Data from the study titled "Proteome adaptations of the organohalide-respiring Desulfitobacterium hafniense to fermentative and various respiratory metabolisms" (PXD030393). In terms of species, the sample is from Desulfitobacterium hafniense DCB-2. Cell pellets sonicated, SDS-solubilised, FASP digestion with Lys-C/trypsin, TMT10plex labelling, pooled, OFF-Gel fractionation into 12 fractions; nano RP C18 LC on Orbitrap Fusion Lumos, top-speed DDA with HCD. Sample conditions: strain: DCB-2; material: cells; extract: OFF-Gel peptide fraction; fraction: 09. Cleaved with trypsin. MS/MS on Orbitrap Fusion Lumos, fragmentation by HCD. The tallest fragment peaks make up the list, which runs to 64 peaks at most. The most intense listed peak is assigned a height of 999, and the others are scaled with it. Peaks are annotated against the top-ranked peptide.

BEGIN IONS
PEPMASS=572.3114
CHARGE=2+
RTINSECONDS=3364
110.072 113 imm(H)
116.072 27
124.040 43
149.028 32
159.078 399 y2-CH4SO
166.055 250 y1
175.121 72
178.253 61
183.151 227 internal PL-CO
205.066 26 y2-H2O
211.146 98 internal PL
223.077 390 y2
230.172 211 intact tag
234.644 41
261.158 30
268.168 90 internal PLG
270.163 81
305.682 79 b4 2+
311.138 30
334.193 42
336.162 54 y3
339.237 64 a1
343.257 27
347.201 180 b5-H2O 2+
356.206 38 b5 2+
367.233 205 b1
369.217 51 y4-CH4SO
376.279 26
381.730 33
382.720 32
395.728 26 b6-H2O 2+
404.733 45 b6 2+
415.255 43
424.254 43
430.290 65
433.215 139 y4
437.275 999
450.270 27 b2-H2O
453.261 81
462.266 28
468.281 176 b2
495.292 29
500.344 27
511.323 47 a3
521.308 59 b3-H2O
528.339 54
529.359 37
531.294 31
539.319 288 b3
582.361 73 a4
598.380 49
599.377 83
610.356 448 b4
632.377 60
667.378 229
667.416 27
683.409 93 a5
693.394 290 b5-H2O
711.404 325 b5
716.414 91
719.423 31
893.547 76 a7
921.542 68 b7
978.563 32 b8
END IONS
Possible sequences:
1) [TMT6plex]-HTAATPLGM[Oxidation] 99%
Elemental formula: C46[13C]4H83N12[15N]O15S; Calculated mass: 1142.5957 Da; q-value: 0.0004; Protein match: Thioesterase superfamily protein (Dhaf_3066, B8G028); Species: Desulfitobacterium hafniense; Measured neutral mass: 1142.608 Da; Order not fixed by the main ion series: none